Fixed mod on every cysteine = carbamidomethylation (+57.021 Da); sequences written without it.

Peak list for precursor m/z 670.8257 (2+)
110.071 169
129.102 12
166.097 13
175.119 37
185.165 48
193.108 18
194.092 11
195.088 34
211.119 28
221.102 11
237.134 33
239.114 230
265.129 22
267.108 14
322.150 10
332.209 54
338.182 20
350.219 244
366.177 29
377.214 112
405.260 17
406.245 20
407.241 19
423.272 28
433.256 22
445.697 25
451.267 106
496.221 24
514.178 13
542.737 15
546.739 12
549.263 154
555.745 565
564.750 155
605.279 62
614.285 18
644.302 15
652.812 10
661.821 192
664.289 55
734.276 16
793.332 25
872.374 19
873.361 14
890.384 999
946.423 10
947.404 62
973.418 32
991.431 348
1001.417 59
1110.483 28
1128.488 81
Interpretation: LVHTPEDGDTTR (prob. 99%)
Modified residues: none
Elemental formula: C55H89N17O22
Error: +0.0 ppm
Share of listed intensity explained: 91%
Bond coverage: 9 of 11
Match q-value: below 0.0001
Protein's organism: Toxoplasma gondii
Observed mass: 1339.637 Da
Order not shown by the fragments: G8-D9
Identified fragments:
890.384 → y8
555.745 → y10-H2O++
991.431 → y9
350.219 → b3
239.114 → int HT
661.821 → precursor-H2O++
110.071 → Imm-H
564.750 → y10++
549.263 → y5
377.214 → y3
451.267 → b4
1128.488 → y10
605.279 → y11-H2O++
664.289 → y6
332.209 → b3-H2O
185.165 → a2
175.119 → y1
237.134 → int VH
973.418 → y9-H2O
211.119 → int HT-CO
423.272 → a4
1110.483 → y10-H2O
445.697 → y8++
793.332 → y7
496.221 → y9++
433.256 → b4-H2O
338.182 → int VHT
872.374 → y8-H2O
614.285 → y11++
873.361 → y8-NH3
514.178 → int PEDGD
221.102 → int HT-H2O
946.423 → b9-H2O

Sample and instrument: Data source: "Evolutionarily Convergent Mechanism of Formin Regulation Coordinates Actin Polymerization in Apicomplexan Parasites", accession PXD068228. Organism: Toxoplasma gondii ME49. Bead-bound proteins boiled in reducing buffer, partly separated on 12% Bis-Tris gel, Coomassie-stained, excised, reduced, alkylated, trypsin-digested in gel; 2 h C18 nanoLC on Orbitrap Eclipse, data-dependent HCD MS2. Sample conditions: strain: ME49; extract: in-gel tryptic digest. The digesting enzyme was trypsin. The instrument in this experiment was Orbitrap Eclipse.